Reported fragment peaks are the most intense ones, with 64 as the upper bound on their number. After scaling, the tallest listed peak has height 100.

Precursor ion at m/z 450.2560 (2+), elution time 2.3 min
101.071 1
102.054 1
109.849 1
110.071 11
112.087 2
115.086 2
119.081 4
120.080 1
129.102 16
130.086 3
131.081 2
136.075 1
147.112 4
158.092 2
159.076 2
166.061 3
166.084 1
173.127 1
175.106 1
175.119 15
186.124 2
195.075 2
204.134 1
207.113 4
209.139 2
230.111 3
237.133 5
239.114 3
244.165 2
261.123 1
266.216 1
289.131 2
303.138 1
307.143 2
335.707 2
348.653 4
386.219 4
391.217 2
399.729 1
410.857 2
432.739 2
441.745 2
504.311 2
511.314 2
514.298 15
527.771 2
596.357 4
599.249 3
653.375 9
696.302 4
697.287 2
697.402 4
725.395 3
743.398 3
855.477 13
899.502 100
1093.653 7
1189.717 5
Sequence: TQRPLER
Estimated probability: 95%
Other candidates: -
Molecular formula: C37H66N14O12; Calculated mass: 898.4985 Da; Matched intensity: 56%; Bonds covered: 5 of 6
Fragment annotation: 175.119 (y1); 514.298 (y4); 335.707 (y5(2+)); 399.729 (y6(2+)); 230.111 (b2); 386.219 (b3); 596.357 (b5); 725.395 (b6); 158.092 (y1-NH3); 653.375 (y5-NH3); 391.217 (y6-NH3(2+)); 697.402 (a6); 441.745 (p-NH3(2+)); 899.502 (p); 101.071 (Q immonium); 102.054 (E immonium); 112.087 (R-NH3 immonium)

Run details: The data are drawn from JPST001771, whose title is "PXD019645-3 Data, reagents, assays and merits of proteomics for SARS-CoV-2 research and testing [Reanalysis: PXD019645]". Conditions of this sample: material: cells. Digestion: trypsin. Measurements were performed with Orbitrap Fusion Lumos as the instrument.